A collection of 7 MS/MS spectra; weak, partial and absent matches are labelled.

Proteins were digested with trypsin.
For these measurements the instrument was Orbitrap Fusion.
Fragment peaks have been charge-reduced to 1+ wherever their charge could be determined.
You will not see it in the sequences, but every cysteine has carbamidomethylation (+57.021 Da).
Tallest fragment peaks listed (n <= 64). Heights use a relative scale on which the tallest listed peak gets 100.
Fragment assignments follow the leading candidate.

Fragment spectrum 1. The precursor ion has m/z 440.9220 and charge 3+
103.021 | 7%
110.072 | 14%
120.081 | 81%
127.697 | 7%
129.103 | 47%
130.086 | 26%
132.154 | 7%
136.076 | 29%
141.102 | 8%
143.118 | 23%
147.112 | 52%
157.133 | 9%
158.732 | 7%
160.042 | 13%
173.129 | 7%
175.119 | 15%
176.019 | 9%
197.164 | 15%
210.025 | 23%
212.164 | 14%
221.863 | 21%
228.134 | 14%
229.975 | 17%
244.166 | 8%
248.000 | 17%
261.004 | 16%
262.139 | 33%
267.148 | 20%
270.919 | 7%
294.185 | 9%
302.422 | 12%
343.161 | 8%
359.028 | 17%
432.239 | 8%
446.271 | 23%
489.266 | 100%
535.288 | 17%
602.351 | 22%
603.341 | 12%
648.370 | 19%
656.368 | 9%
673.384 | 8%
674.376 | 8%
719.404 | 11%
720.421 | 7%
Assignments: 489.266 (y_5) | 147.112 (y_1) | 129.103 (y_1-H2O) | 262.139 (y_2) | 136.076 (immonium Y) | 130.086 (y_1-NH3) | 602.351 (y_6) | 648.370 (b_6) | 535.288 (b_5) | 228.134 (internal-LGG) | 719.404 (b_7) | 432.239 (y_4) | 673.384 (y_7) | 343.161 (internal-GGLD)
First choice: KSVYGLALGGLDK (99%)
Modified residues: none
Bonds covered: 7 of 12
Order taken from the database: K1-G5, G10-L11

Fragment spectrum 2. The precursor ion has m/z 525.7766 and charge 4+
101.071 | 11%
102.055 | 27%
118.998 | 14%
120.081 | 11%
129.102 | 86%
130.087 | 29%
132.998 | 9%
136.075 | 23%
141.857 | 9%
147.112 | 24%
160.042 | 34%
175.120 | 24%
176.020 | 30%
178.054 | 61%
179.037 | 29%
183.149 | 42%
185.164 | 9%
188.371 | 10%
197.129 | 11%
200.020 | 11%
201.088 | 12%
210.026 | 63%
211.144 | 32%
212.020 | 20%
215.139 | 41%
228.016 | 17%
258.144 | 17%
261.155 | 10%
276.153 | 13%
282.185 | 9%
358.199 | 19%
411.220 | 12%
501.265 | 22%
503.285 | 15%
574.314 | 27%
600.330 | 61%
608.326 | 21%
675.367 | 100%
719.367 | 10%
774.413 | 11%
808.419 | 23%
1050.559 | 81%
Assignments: 675.367 (y_6) | 129.102 (y_1-H2O) | 600.330 (b_6) | 130.087 (y_1-NH3) | 574.314 (y_5) | 102.055 (immonium E) | 147.112 (y_1) | 501.265 (b_5) | 258.144 (y_2-H2O) | 503.285 (y_4) | 276.153 (y_2) | 101.071 (immonium Q)
First choice: KGESVVKDDEQPLTANLEK (90%)
Modified residues: none
Bonds covered: 7 of 18
Order taken from the database: K1-V5, K7-L13, N16-L17

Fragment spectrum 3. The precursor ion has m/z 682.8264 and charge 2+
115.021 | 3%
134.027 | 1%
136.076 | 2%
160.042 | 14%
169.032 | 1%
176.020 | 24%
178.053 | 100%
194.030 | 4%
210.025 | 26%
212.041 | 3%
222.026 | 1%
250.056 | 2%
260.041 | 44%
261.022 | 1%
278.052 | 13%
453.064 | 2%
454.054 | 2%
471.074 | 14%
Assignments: 136.076 (immonium Y)
First choice: DSYGQIIDSPNR (60%)

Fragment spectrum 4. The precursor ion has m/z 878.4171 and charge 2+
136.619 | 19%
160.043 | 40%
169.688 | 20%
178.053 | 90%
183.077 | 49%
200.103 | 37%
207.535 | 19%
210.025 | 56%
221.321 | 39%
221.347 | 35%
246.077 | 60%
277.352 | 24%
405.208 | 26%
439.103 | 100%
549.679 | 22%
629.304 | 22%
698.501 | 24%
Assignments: 183.077 (b_2-NH3) | 200.103 (b_2) | 405.208 (y_5) | 629.304 (y_7)
First choice: AQGGEDLTVQQSHGGSGK (60%)

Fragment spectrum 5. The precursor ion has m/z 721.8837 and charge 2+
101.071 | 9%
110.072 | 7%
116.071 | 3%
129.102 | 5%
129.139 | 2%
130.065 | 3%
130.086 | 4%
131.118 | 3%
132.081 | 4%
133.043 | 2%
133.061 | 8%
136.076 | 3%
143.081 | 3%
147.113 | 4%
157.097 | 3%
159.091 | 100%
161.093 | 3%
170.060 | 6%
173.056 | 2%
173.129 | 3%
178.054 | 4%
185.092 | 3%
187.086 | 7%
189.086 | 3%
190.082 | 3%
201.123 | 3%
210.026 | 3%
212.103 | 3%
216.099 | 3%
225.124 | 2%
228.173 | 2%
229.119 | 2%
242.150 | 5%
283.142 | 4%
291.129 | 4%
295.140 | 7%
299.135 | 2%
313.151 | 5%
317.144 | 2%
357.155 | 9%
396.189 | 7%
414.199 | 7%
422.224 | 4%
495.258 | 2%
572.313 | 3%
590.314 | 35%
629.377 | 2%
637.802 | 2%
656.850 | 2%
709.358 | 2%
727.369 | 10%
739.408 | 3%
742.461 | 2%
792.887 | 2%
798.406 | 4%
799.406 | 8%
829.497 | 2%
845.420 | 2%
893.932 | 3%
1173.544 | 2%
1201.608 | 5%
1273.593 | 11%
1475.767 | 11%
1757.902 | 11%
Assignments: 101.071 (immonium Q) | 1201.608 (y_10) | 242.150 (b_2) | 629.377 (y_5) | 225.124 (b_2-NH3) | 829.497 (y_7) | 742.461 (y_6)
First choice: LQEDQSIQVINR (90%)
Modified residues: none
Bonds covered: 4 of 11
Order taken from the database: L1-Q2, E3-Q5, Q8-R12

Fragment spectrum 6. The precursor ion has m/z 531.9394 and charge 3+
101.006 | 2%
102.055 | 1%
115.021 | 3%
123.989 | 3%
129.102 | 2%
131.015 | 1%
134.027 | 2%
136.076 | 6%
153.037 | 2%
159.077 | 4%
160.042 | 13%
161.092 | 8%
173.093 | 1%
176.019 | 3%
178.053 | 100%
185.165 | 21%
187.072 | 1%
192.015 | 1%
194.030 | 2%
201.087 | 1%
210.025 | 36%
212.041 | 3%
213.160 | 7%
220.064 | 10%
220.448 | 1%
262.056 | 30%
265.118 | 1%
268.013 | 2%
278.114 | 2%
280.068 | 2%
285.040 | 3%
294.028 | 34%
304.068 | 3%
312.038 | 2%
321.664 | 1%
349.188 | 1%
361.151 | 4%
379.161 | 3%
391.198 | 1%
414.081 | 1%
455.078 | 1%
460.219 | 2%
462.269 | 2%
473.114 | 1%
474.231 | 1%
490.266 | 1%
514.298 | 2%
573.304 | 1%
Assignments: 159.077 (a_2) | 187.072 (b_2) | 102.055 (immonium E)
First choice: DAEAEAQINQHLVR (60%)

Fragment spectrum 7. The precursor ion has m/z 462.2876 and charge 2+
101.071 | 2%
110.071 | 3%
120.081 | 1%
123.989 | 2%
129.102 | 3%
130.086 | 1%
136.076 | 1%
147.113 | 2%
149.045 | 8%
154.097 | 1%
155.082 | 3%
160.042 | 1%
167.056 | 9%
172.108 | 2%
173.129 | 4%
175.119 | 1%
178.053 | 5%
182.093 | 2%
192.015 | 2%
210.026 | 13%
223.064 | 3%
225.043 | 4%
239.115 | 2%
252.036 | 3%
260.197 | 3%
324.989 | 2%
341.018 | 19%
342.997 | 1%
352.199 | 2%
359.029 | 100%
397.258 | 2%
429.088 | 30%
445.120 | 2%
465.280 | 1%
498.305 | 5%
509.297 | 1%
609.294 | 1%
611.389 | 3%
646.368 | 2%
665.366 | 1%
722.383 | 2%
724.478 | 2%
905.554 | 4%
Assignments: 498.305 (y_4) | 110.071 (immonium H) | 129.102 (y_1-H2O) | 611.389 (y_5) | 260.197 (y_2) | 147.113 (y_1) | 724.478 (y_6) | 182.093 (b_2-H2O) | 646.368 (b_6-H2O) | 397.258 (y_3) | 101.071 (a_1) | 172.108 (a_2) | 130.086 (y_1-NH3)
First choice: QALLTHLK (90%)
Modified residues: none
Bonds covered: 6 of 7
Order taken from the database: Q1-A2